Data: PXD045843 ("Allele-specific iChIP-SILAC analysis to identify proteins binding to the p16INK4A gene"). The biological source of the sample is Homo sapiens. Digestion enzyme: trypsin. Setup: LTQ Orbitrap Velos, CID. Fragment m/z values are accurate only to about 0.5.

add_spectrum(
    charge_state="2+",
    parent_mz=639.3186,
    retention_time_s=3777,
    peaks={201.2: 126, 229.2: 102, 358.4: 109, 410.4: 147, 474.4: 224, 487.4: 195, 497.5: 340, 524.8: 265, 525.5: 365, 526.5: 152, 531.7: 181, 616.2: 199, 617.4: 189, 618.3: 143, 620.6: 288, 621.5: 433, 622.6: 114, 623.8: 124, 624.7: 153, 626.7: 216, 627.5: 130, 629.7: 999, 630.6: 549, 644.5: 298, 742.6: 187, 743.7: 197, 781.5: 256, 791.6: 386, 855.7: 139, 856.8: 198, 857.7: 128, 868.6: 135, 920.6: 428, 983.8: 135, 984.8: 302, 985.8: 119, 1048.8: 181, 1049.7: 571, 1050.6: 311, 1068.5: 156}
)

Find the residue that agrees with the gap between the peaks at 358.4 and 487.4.
Difference 129.0, in line with glutamate (E) (residue mass 129.0).

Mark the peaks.
410.4 y4 | 497.5 y5 | 644.5 y6 | 791.6 y7 | 920.6 y8 | 1049.7 y9 | 525.5 y9++ | 229.2 b2 | 358.4 b3 | 487.4 b4 | 781.5 b6 | 868.6 b7 | 1068.5 b9 | 201.2 a2 | 1050.6 y9 M+1

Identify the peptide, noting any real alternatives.
DLEEFFSTVGK[+6.0201]
Probability: 0.99